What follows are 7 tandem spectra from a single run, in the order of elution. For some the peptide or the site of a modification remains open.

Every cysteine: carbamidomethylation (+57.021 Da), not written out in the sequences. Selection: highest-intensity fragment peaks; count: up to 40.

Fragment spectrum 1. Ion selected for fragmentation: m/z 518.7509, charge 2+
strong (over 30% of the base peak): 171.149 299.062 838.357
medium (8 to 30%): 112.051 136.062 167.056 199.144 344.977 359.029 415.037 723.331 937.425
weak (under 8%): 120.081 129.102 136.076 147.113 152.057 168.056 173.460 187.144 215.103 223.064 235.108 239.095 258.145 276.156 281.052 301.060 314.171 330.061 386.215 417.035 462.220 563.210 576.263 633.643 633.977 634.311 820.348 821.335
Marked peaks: none made
ID: no reliable match

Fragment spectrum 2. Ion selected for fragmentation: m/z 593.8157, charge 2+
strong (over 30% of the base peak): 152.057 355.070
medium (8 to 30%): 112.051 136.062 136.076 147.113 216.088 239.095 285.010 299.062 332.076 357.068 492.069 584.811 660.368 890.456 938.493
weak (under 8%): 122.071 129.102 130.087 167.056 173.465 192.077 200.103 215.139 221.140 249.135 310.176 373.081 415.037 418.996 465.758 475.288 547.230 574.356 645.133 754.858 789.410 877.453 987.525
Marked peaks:
| m/z | ion |
|---|---|
| 129.10 | y1-18 |
| 130.09 | y1-17 |
| 147.11 | y1 |
| 200.10 | b2 |
| 465.76 | y8^2 |
| 475.29 | y4 |
| 574.36 | y5 |
| 584.81 | parent-18^2 |
| 987.53 | y9 |
ID: QAGPCVVTQVK
Conf.: 0.90

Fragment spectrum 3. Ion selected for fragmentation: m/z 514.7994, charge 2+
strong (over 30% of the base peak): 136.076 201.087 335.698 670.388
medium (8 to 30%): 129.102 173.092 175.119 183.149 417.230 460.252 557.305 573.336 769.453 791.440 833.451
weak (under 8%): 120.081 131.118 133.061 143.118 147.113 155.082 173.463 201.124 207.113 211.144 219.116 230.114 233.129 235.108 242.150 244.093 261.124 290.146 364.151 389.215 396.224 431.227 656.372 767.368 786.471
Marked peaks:
| m/z | ion |
|---|---|
| 175.12 | y1 |
| 290.15 | y2 |
| 460.25 | y4 |
| 557.31 | y5 |
| 656.37 | y6 |
| 769.45 | y7 |
ID: MKLVPLGDR
Conf.: 0.85
Other candidates: anything else, 0.15

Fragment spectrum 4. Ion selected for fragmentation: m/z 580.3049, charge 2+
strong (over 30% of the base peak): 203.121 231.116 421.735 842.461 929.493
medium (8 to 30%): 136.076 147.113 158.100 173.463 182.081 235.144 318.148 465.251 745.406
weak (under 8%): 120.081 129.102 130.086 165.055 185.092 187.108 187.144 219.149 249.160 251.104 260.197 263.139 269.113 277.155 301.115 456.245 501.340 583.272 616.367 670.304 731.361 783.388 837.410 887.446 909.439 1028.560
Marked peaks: none made
ID: no confident match

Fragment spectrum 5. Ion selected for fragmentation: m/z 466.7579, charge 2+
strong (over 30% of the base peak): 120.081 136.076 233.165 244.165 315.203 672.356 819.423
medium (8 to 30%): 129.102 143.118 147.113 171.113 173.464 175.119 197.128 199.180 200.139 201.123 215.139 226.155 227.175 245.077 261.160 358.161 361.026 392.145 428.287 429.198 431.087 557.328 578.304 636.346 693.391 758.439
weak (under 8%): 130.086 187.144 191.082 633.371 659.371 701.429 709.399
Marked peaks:
| m/z | ion |
|---|---|
| 120.08 | Imm-F |
| 129.10 | y1-18 |
| 130.09 | y1-17 |
| 147.11 | y1 |
| 226.16 | y2-18 |
| 233.17 | a2 |
| 244.17 | y2 |
| 245.08 | DE internal |
| 261.16 | b2 |
| 315.20 | y3 |
| 358.16 | DEI internal |
| 392.15 | FDE internal |
| 428.29 | y4 |
| 429.20 | DEIA internal |
| 557.33 | y5 |
| 672.36 | y6 |
| 819.42 | y7 |
ID: IFDEIAPK
Conf.: 0.50
Other candidates: LFDEIAPK, 0.50

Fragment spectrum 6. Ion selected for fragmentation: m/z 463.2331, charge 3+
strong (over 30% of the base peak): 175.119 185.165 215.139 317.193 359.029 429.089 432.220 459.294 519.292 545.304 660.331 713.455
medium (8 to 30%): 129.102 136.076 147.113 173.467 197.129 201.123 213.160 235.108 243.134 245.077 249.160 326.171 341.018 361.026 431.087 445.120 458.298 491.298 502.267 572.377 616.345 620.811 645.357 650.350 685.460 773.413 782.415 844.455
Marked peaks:
| m/z | ion |
|---|---|
| 175.12 | y1 |
| 235.11 | a2 |
| 620.81 | y10^2 |
| 645.36 | y5 |
| 782.42 | y6 |
ID: FDELTHD[+14.0157]LVER
Conf.: 0.25
Other candidates: FDELTHDLVE[+14.0157]R, 0.15; anything else, 0.60

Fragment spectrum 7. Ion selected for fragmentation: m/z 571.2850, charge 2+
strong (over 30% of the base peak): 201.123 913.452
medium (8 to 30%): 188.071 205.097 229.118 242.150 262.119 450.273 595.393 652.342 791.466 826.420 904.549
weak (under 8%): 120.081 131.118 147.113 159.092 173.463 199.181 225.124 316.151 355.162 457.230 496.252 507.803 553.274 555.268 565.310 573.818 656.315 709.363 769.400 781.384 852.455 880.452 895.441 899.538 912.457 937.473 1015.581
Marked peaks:
| m/z | ion |
|---|---|
| 159.09 | Imm-W |
| 201.12 | a2 |
| 205.10 | y1 |
| 229.12 | b2 |
| 262.12 | y2 |
| 316.15 | b3 |
| 355.16 | b4-18 |
| 457.23 | y9^2 |
| 555.27 | y5 |
| 656.32 | y6 |
| 769.40 | y7 |
| 781.38 | b8 |
| 826.42 | y8 |
| 852.46 | a9 |
| 880.45 | b9 |
| 895.44 | y9-18 |
| 913.45 | y9 |
| 937.47 | b10 |
ID: DISGLTHGVGW
Conf.: 0.99

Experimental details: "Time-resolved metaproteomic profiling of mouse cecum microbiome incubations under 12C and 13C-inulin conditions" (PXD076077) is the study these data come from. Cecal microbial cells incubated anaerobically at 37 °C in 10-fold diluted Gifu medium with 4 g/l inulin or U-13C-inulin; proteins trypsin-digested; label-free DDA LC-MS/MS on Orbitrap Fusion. Protease: trypsin. Spectra from Orbitrap Fusion, fragmentation method HCD.